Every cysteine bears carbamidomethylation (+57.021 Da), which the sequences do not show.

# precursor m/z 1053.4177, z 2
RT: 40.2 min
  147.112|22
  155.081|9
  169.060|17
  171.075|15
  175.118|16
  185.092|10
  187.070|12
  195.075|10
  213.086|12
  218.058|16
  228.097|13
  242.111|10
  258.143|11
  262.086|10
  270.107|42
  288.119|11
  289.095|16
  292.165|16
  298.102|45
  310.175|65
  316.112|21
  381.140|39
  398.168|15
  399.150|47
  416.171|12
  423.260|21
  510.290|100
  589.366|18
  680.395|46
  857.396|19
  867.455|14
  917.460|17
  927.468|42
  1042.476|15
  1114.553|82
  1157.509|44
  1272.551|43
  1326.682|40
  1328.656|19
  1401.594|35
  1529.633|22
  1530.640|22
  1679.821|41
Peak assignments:
| m/z | ion |
|---|---|
| 147.112 | y1 |
| 310.175 | y2 |
| 423.260 | y3 |
| 510.290 | y4 |
| 680.395 | y6 |
| 927.468 | y8 |
| 1042.476 | y9 |
| 1157.509 | y10 |
| 1272.551 | y11 |
| 1401.594 | y12 |
| 1529.633 | y14 |
| 187.070 | b2 |
| 316.112 | b3 |
| 292.165 | y2-H2O |
| 169.060 | b2-H2O |
| 298.102 | b3-H2O |
| 399.150 | b4-H2O |
| 288.119 | a3 |
| 218.058 | int CG |
| 258.143 | int GIS |
| 262.086 | int TC |
| 289.095 | int CGA |
| 1530.640 | y14 iso1 |
Interpretation: EGETCGAEDN[Deamidated]DSCGISLYK
Confidence: near certain
Modified residues: deamidation on N10 | Elemental formula: C83H128N22O38S2 | Calculated monoisotopic mass: 2104.8201 Da | Precursor mass error: +0.3 ppm | Share of listed intensity explained: 61% | Backbone bonds with an ion: 13 of 18 | Protein match: Fibulin-2 (FBLN2, P98095) | Residues: 498-516 | Taxon: Homo sapiens

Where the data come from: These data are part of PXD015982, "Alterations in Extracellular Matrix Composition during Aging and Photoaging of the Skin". Species: Homo sapiens. Cryo-milled skin was extracted step-wise into a cellular fraction (NaCl/CHAPS), a soluble ECM fraction (chaotrope) and an insoluble ECM fraction (CNBr digest). Each fraction was digested by FASP with trypsin and analysed by nanoLC C18 120-min gradient on an LTQ Orbitrap Velos with top-20 CID. Peptides were produced with trypsin as the protease. Measurements were performed with LTQ Orbitrap Velos as the instrument.